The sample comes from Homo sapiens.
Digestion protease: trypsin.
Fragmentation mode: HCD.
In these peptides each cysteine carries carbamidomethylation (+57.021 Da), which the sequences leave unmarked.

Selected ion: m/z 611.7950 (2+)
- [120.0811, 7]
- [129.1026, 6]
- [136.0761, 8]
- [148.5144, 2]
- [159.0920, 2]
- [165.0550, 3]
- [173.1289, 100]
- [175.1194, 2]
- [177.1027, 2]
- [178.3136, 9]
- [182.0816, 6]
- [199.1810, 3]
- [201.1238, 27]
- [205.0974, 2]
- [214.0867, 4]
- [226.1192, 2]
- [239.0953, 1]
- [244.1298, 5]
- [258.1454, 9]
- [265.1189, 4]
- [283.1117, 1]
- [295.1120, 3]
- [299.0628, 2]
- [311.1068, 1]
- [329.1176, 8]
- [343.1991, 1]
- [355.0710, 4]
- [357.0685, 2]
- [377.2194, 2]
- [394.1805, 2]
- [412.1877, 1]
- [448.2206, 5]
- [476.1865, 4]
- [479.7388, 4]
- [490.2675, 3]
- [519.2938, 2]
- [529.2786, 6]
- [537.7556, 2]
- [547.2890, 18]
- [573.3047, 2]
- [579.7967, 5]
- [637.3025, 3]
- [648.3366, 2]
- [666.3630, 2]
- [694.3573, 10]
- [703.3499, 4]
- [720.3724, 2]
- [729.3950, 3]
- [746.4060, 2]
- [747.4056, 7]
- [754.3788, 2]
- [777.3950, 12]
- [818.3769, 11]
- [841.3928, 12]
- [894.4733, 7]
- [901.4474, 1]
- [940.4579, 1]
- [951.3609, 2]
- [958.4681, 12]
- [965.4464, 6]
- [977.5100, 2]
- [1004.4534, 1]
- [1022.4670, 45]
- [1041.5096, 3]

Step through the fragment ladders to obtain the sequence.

The neutral mass of the precursor (m/z 611.7950, 2+) is 1221.575 Da.

y series, reading in from the C-terminus, initial value water plus a proton (19.018):
y1 182.0816: +163.0638 = Y
y2 329.1176: +147.0360 = M(+15.99)
y3 476.1865: +147.0689 = F
y5 703.3499: +227.1634 = maybe K + V; order not shown
y6 818.3769: +115.0270 = D
y7 965.4464: +147.0695 = F
y8 1022.4670: +57.0206 = G
What remains between the final y ion and the whole peptide (MH+)? 200.12 = maybe L/I + S, or T + V; order not shown

In the b series, reading runs from the N-terminus and begins at a proton (1.007):
b2 201.1238: +200.1165 = maybe L/I + S, or T + V; order not shown
b3 258.1454: +57.0216 = G
b ion 648.3366: +390.1912 = an unassigned stretch
b ion 747.4056: +99.0690 = V
b ion 894.4733: +147.0677 = F
b ion 1041.5096: +147.0363 = M(+15.99)
Between the last b ion and the whole peptide (MH+ - H2O): 163.06 = Y

The complement of y 703.3499 lies 128.10 from b 648.3366: K

So far the sequence reads [200.1165]GFDKVFM[Oxidation]Y, with masses in place of the unread parts.

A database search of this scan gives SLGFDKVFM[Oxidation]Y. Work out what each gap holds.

200.1165: SL, 200.116 by calculation
Calculated mass 1221.574 Da; observed 1221.575 Da.

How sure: 99%
Fragment annotation: 173.1289: a2 | 1022.4670: y8 | 201.1238: b2 | 958.4681: y8-CH4SO | 818.3769: y6 | 258.1454: b3 | 329.1176: y2 | 136.0761: immonium Y | 120.0811: immonium F | 747.4056: b7 | 894.4733: b8 | 965.4464: y7 | 182.0816: y1 | 579.7967: precursor-CH4SO^2 | 448.2206: int. GFDK | 244.1298: int. DK | 476.1865: y3 | 703.3499: y5 | 265.1189: y2-CH4SO | 295.1120: int. FM[Oxidation] | 490.2675: int. FDKV | 729.3950: b7-H2O | 1041.5096: b9 | 177.1027: int. GF-CO | 977.5100: b9-CH4SO | 754.3788: y6-CH4SO | 648.3366: b6 | 394.1805: int. VFM[Oxidation] | 205.0974: int. GF | 1004.4534: y8-H2O | 412.1877: y3-CH4SO | 311.1068: y2-H2O | 901.4474: y7-CH4SO | 343.1991: int. DKV